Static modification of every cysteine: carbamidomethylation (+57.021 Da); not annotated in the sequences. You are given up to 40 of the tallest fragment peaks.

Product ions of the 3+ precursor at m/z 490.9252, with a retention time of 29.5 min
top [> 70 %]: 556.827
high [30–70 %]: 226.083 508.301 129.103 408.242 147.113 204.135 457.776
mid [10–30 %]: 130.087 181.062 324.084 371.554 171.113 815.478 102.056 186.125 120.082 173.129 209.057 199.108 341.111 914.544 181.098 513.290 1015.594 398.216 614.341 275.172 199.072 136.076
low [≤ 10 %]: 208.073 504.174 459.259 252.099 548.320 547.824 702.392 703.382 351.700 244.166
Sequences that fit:
1. ENDPTVLRSPSAGK (prob. 99%)
Elemental formula: C61H103N19O23; Calculated mass: 1469.7474 Da; Intensity explained: 78%; Measured neutral mass: 1469.754 Da; Residues whose order the peaks leave open: E1-N2, R8-S9, P10-S11
Fragment annotation: y11 2+ 556.827 | b2-H2O 226.083 | y10 2+ 508.301 | y1-H2O 129.103 | y8 2+ 408.242 | y1 147.113 | y2 204.135 | y9 2+ 457.776 | y1-NH3 130.087 | y11 3+ 371.554 | int. PT-CO 171.113 | y8 815.478 | a1 102.056 | y2-H2O 186.125 | int. PT 199.108 | b3-H2O 341.111 | y9 914.544 | int. PT-H2O 181.098 | y10 1015.594 | y12 2+ 614.341 | y3 275.172 | y5 459.259 | y11-H2O 2+ 547.824 | y7 702.392 | y7 2+ 351.700

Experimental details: Organism(s): Homo sapiens. Conditions of this sample: method: Q Exactive, LC-MS/MS. Protease used: trypsin. The data were collected using HCD fragmentation.